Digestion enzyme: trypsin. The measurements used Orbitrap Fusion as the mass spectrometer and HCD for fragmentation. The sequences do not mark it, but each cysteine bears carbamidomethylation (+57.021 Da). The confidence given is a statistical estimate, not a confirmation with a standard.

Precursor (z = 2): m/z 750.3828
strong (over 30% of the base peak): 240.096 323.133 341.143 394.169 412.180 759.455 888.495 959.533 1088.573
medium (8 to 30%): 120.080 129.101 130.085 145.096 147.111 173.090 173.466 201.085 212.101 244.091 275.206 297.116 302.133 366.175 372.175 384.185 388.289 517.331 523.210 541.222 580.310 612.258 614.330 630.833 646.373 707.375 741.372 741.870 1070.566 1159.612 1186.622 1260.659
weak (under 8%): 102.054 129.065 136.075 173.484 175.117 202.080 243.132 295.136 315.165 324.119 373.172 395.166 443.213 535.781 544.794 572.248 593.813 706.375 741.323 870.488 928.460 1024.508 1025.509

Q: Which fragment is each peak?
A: {"y1": 147.11, "y2": 275.21, "y3": 388.29, "y4": 517.33, "y5": 646.37, "y6": 759.46, "y7": 888.50, "y8": 959.53, "y9": 1088.57, "y9++": 544.79, "y10": 1159.61, "y10++": 580.31, "y11": 1260.66, "y11++": 630.83, "b2": 240.10, "b3": 341.14, "b4": 412.18, "b5": 541.22, "b6": 612.26, "y1-H2O": 129.10, "y1-NH3": 130.09, "y7-H2O": 870.49, "y9-H2O": 1070.57, "y9-H2O++": 535.78, "b3-H2O": 323.13, "b3-NH3": 324.12, "b4-H2O": 394.17, "b5-H2O": 523.21, "a2": 212.10, "a4": 384.19, "precursor-H2O++": 741.37, "precursor-NH3++": 741.87, "int. TA-CO": 145.10, "int. TA": 173.09, "int. AE": 201.09, "int. EL": 243.13, "int. TAE": 302.13, "int. ELE": 372.18, "int. EAEL": 443.21, "immonium E": 102.05}

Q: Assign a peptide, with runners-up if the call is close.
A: {"(pyro)-QQTAEAELEELKK": "high"}

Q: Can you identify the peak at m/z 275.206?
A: You are looking at y2 at m/z 275.206, which corresponds to the last 2 residues (KK), charge 1+.

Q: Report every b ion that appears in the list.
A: b2, b3, b4, b5 and b6.